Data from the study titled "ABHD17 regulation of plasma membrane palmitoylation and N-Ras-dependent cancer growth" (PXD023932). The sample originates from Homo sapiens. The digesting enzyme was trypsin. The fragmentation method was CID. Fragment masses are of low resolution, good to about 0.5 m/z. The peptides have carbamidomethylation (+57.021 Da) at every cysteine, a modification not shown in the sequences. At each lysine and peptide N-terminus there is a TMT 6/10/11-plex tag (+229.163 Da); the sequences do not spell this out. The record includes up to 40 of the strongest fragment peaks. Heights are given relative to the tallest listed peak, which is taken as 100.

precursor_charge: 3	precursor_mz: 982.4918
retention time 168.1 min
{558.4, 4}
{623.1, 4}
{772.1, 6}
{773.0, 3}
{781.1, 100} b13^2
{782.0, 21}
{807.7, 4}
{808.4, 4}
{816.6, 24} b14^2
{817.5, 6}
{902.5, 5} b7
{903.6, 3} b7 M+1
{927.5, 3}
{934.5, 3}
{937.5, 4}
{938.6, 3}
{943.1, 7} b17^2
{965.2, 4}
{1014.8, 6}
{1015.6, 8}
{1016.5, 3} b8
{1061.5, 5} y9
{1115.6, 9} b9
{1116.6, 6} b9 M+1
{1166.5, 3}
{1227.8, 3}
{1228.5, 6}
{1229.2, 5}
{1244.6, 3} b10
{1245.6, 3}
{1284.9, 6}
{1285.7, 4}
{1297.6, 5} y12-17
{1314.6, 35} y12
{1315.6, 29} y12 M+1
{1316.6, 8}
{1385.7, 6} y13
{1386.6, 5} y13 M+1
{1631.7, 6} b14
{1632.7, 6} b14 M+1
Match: NVSTGDVNVEMNAAPGVDLTQLLNNM
Match confidence: 90%
Chemical formula: C120[13C]4H206N33[15N]O44S2; Theoretical neutral mass: 2944.4473 Da; Intensity explained: 68%; Bond coverage: 7 of 25; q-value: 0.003; Organism: Homo sapiens; Termini: one end was not made by the enzyme